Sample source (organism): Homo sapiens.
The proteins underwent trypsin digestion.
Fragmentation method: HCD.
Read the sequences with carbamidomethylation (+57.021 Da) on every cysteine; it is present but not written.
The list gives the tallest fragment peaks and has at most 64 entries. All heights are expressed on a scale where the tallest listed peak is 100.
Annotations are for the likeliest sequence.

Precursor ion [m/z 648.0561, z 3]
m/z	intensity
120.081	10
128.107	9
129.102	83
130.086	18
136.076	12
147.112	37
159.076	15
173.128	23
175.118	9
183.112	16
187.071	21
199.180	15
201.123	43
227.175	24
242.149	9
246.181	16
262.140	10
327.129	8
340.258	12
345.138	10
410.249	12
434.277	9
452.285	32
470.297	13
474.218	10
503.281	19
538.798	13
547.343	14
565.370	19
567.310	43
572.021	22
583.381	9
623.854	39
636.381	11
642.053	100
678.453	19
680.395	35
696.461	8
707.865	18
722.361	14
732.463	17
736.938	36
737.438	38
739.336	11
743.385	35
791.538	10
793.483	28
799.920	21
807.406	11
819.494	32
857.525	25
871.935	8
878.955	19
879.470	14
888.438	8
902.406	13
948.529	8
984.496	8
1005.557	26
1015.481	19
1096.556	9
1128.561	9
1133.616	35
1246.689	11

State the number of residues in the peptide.
Residues: 19.

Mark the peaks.
129.102: y1-18, 130.086: y1-17, 147.112: y1, 159.076: int(GE-28), 187.071: int(GE), 199.180: int(LL-28), 201.123: a2, 227.175: int(LL), 242.149: int(LGA), 246.181: y2, 340.258: int(LLL), 345.138: int(AGES), 410.249: y8^2+, 452.285: b4-18, 470.297: b4, 503.281: y10^2+, 538.798: y11^2+, 547.343: y5, 565.370: b5-18, 567.310: y12^2+, 572.021: y17^3+, 583.381: b5, 623.854: y13^2+, 642.053: parent-18^3+, 678.453: b6-18, 680.395: y14^2+, 696.461: b6, 732.463: y7, 736.938: y15^2+, 737.438: y15^2+ 13C, 791.538: b7-18, 793.483: y16^2+, 819.494: y8, 857.525: y17^2+, 948.529: y9, 1005.557: y10, 1133.616: y12, 1246.689: y13

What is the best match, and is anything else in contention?
EVKLLLLGAGESGKSTIVK [confident, 99%]